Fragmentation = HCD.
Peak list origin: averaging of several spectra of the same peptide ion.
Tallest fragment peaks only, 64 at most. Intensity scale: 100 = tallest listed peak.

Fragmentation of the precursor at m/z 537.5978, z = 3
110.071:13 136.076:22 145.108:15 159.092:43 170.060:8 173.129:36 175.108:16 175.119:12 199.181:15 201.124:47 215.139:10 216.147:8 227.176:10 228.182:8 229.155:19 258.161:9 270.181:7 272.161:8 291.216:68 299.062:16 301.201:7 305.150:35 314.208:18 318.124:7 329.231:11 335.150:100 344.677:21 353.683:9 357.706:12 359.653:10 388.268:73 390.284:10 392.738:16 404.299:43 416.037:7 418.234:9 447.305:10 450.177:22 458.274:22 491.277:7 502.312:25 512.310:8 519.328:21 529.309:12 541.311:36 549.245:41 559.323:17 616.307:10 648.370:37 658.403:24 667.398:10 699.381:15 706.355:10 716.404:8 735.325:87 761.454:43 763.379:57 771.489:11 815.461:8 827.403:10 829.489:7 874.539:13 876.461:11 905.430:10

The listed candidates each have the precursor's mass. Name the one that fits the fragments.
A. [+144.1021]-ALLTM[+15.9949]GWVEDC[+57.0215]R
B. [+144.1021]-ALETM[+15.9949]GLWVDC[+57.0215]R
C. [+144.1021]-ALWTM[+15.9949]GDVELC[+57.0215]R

[+144.1021]-ALETM[+15.9949]GLWVDC[+57.0215]R (B). How many b and y ions does each candidate match? 5 for A, 13 for B and 5 for C.

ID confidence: 99%
Annotated peaks: 175.119 [y1], 335.150 [y2], 450.177 [y3], 549.245 [y4], 735.325 [y5], 905.430 [y7], 216.147 [b1], 329.231 [b2], 458.274 [b3], 559.323 [b4], 706.355 [b5], 763.379 [b6], 876.461 [b7], 318.124 [y2-NH3], 359.653 [y5-NH3²⁺], 541.311 [b4-H2O], 699.381 [b6-CH4SO], 159.092 [immonium W], 145.108 [intact tag]